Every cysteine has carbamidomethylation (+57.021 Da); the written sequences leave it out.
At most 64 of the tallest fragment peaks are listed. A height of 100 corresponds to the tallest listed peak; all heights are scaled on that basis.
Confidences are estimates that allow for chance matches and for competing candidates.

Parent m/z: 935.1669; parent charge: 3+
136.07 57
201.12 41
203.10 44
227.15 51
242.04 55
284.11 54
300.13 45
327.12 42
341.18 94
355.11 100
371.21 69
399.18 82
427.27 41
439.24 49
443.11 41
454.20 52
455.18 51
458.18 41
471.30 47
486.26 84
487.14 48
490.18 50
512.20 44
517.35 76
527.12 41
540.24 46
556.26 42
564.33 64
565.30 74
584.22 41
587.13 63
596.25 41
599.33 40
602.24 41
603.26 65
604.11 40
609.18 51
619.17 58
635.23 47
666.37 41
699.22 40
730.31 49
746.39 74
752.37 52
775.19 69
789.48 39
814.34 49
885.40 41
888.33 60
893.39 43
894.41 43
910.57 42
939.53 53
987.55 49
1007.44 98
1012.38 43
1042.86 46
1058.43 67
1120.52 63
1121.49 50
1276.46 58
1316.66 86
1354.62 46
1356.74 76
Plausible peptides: {"GTSVEQVASQAAISLLQLNFTQEQLK": 0.90}
Modifications: none
Elemental formula: C122H203N33O42
Error: +0.9 ppm
Species: Trichodesmium erythraeum
Measured neutral mass: 2802.479 Da
Stretches of unproven order: G1-Q6, V7-A11, A12-Q17, T21-Q22, E23-K26
Assignments: y4 (517.35), y6 (746.39), y7 (893.39), y8 (1007.44), y9 (1120.52), b6 (602.24), b11 (1058.43), b4-H2O (327.12), b6-H2O (584.22), y9 iso1 (1121.49)

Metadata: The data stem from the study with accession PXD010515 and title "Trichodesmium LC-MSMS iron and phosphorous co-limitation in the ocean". The sample was taken from Trichodesmium erythraeum IMS101. Sample details: strain: IMS101. Proteins were cut into peptides with trypsin. The mass spectrometer was Orbitrap Fusion. Fragments were measured at unit resolution, so match them within 0.5 m/z.